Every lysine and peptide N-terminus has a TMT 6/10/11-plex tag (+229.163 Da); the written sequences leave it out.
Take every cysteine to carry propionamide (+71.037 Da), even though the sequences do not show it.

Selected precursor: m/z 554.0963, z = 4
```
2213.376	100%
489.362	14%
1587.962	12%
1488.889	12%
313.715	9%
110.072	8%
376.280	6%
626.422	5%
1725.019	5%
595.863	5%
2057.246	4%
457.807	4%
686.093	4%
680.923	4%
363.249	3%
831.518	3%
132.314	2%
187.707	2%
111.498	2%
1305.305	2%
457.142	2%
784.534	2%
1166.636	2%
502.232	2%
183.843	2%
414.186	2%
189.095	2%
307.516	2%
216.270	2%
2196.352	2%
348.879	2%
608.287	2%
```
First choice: VLKDEFLGQVHLK, very high
Modifications: only the fixed ones
Elemental formula: C95[13C]12H176N21[15N]3O25
Precursor error: +0.4 ppm
Explained intensity: 81%
Cleavages seen: 7 of 12
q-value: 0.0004
Species: Mus musculus
Observed mass: 2212.356 Da
Ions assigned:
110.07 imm(H)
313.72 y3(2+)
363.25 y4(2+)
376.28 y1
457.81 b4(2+)
489.36 y2
595.86 b6(2+)
626.42 y3
680.92 b8(2+)
1488.89 b9
1587.96 b10
1725.02 b11
2213.38 precursor

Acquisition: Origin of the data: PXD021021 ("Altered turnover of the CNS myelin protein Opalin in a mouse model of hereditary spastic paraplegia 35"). The sample under study is from Mus musculus. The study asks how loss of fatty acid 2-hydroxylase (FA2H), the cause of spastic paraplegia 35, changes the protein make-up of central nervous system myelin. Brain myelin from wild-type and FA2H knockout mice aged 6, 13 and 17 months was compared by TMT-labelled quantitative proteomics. Sample conditions: material: brain myelin; mixed conditions: wild type and FA2H knockout at 6, 13 and 17 months. Cleavage enzyme: trypsin. The instrument was LTQ Orbitrap Velos. Fragment m/z values are singly charged equivalents where a charge could be assigned, and as recorded otherwise.